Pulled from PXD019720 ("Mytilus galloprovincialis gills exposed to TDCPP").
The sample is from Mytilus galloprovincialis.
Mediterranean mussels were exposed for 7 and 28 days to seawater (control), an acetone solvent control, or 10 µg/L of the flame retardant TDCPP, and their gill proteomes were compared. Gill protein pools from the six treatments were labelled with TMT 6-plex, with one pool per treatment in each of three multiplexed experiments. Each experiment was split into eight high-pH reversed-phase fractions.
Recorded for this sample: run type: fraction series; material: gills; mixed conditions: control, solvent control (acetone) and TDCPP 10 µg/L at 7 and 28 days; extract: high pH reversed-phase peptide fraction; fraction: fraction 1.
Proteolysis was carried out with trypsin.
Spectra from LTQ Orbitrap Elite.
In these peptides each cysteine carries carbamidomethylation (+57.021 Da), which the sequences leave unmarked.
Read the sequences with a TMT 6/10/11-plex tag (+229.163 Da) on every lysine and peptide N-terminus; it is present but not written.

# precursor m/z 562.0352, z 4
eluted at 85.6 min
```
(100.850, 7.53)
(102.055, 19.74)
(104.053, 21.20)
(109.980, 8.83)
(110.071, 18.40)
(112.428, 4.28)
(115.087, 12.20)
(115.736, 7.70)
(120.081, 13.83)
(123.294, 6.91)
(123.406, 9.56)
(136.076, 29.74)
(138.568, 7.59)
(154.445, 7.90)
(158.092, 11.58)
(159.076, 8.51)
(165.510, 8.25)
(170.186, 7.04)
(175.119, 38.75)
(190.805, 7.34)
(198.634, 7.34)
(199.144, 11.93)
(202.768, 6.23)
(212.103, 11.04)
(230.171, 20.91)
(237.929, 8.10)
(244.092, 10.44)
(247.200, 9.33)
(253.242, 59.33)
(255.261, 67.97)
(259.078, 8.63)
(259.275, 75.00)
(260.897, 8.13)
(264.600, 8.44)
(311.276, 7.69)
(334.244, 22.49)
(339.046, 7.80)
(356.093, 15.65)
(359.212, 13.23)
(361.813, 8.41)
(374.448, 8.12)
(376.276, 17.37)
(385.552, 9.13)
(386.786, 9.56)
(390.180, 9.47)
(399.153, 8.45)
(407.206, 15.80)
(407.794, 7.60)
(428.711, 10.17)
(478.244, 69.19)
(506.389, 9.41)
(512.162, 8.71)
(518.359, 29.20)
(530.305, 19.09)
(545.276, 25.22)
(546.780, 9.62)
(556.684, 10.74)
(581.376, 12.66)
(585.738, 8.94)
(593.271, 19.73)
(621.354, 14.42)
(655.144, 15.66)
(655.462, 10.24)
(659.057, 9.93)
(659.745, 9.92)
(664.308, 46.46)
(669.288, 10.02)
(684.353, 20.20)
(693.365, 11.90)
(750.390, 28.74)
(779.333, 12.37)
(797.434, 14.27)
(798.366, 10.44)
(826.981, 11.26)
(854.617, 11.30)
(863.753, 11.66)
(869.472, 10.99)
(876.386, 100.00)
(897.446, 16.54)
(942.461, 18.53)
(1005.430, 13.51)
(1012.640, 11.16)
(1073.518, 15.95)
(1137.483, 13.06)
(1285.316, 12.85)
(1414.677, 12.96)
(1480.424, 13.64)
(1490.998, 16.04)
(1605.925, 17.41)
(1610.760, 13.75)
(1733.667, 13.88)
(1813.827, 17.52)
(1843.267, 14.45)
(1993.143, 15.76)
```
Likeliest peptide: EADRLLGDNRPDADAMTR
Probability: 99%
Mods: only the fixed ones | Molecular formula: C88[13C]4H154N29[15N]O33S | Calculated mass: 2244.1120 Da | Error: -0.1 ppm | Share of listed intensity explained: 30% | Neutral mass: 2244.112 Da | Order not fixed by the main ion series: A2-D3, R4-R10, M16-T17
Labelled peaks: 175.119 is y1 | 407.206 is y3 | 478.244 is y4 | 593.271 is y5 | 664.308 is y6 | 779.333 is y7 | 876.386 is y8 | 359.212 is b1 | 545.276 is b3 | 158.092 is y1-NH3 | 390.180 is y3-NH3 | 684.353 is b4-NH3 | 797.434 is b5-NH3 | 399.153 is int(PDAD) | 102.055 is immonium E | 104.053 is immonium M | 230.171 is whole tag